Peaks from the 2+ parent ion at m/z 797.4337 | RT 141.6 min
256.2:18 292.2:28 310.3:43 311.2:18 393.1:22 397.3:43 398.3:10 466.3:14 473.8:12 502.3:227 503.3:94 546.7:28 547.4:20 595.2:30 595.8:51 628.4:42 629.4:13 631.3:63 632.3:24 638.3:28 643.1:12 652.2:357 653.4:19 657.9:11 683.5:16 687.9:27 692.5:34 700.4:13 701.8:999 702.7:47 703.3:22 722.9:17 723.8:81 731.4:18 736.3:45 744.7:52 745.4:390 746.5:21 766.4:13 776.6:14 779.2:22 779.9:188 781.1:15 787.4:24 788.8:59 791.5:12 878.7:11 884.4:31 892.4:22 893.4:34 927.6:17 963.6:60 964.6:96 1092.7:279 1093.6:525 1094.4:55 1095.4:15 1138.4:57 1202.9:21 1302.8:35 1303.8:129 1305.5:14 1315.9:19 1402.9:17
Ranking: {"(tmt)-GILDYTAEPIVSS": 0.85}
Chemical formula: C69[13C]4H117N14[15N]O24 | Theoretical neutral mass: 1592.8500 Da | Precursor error: +1.8 ppm | Backbone bonds with an ion: 5 of 12 | Organism: Paratrimastix pyriformis | Peptide ends: one end was not made by the enzyme | Order not fixed by the main ion series: G1-D4, Y5-T6, P9-I10, V11-S13
Fragment annotation: {"292.2": "y3", "502.3": "y5", "503.3": "y5 iso1", "628.4": "b4", "629.4": "b4 iso1", "631.3": "y6", "632.3": "y6 iso1", "892.4": "b6", "963.6": "b7", "1092.7": "b8", "1302.8": "b10"}

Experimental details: Sample source (organism): Paratrimastix pyriformis. Recorded for this sample: material: cells; tmt channels: differential centrifugation subcellular fractions (LOPIT). Proteolytic enzyme: trypsin. Data were collected with CID fragmentation on Orbitrap Fusion. Expect fragment mass errors of up to 0.5 m/z.